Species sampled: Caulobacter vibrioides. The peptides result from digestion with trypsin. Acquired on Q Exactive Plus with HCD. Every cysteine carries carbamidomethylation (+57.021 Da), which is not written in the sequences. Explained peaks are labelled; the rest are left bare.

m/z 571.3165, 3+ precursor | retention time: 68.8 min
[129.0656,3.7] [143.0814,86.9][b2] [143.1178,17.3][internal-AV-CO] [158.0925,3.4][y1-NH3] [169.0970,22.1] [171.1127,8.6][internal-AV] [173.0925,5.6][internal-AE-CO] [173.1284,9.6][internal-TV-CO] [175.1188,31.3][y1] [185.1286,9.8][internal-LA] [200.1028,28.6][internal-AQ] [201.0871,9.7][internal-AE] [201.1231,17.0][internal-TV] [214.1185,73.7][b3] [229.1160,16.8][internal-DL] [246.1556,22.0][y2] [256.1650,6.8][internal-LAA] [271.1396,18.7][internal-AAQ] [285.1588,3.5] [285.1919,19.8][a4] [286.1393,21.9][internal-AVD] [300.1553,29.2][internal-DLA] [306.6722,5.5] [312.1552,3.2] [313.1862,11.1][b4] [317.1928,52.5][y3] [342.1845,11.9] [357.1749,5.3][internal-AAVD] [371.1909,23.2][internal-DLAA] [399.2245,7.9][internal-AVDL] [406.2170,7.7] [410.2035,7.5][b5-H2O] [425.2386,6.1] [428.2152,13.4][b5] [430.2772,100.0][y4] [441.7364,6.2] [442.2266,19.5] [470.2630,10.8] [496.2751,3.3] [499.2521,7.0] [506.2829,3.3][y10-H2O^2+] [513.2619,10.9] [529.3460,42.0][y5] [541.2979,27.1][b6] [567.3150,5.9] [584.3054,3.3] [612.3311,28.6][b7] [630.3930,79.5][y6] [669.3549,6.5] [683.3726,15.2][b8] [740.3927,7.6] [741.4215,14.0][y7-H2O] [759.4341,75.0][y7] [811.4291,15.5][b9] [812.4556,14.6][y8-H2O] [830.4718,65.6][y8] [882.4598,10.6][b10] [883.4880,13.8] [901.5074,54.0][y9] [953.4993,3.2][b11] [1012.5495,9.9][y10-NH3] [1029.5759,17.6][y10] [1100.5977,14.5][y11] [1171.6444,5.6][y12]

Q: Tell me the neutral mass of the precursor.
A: Take the m/z, subtract 1.00728, multiply what remains by 3, and you get 1710.928 Da.

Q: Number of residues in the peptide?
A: Peptide length = 18 residues.

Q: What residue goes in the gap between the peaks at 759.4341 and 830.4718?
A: The spacing comes out at 71.0377. That corresponds to alanine (A), residue mass 71.0371.

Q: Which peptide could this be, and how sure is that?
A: AAAVDLAAQAAETVLAAR
Confidence: 99%
Could also be: none